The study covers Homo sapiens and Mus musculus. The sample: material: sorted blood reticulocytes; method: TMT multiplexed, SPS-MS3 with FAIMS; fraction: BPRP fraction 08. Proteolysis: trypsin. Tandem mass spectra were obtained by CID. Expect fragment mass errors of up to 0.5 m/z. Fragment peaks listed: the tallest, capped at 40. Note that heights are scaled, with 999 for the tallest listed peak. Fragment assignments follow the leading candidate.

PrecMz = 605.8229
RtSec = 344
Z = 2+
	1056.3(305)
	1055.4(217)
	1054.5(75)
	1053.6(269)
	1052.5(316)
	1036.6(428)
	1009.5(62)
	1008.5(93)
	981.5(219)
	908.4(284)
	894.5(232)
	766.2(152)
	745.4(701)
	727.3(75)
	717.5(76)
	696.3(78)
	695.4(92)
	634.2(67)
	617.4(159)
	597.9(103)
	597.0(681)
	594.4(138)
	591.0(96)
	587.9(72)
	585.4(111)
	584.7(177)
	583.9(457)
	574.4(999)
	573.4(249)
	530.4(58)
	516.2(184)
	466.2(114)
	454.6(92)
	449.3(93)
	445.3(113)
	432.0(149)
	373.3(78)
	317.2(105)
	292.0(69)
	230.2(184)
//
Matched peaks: y3 at 466.2 | y4 at 594.4 | y5 at 695.4 | y6 at 766.2 | y7 at 894.5 | b1 at 317.2 | b2 at 445.3 | b3 at 516.2 | b4 at 617.4 | b5 at 745.4 | b6 at 908.4 | b7 at 1036.6 | y3-17 at 449.3 | b5-18 at 727.3 | a5 at 717.5 | a7 at 1008.5 | parent-18(2+) at 597.0
Candidate: [+229.1629]-SQATQYQR [confident, 99%]
Calculated monoisotopic mass: 1209.6305 Da | Explained intensity: 45% | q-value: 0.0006 | Order not shown by the fragments: none